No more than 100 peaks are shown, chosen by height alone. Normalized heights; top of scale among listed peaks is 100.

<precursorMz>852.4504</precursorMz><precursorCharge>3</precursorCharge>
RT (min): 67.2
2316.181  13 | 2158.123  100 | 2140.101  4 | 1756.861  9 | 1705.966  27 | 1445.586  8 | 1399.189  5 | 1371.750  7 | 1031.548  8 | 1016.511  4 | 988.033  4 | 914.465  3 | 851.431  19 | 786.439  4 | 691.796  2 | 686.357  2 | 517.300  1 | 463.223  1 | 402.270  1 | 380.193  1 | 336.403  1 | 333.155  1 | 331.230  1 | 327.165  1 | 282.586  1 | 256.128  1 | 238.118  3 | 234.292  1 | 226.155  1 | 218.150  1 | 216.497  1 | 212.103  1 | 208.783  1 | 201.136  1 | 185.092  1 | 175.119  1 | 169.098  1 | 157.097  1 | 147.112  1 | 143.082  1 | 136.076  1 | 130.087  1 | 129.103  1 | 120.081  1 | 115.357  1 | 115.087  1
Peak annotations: y1 +K 147.112; y2 +A 218.150; y3 +I 331.230; y4 +A 402.270; y5 +D 517.300; y13 1371.750; y15++ +SI 786.439; y21 2158.123; y23 +SA 2316.181; b2 +AA 143.082; b4 +PS 327.165; y1-H2O 129.103; y1-NH3 130.087; y21-H2O 2140.101; b5-H2O 380.193; a2 115.087; internal-GV 157.097; internal-AP 169.098; internal-PS 185.092; internal-APS-H2O 238.118; internal-APS 256.128
Peptide: AAPSAPSSSVESISGVRQEVVDAIAK [toss-up, 60%]
Measured neutral mass: 2554.329 Da

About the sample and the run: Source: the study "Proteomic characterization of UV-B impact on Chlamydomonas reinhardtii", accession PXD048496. The sample was taken from Chlamydomonas reinhardtii. Sample details: material: cells, membrane-enriched pellet; treatment: control (UV-B blocked); time: 16 h; medium: High Salt Medium. Peptides were produced with trypsin as the protease. MS used: Q Exactive HF.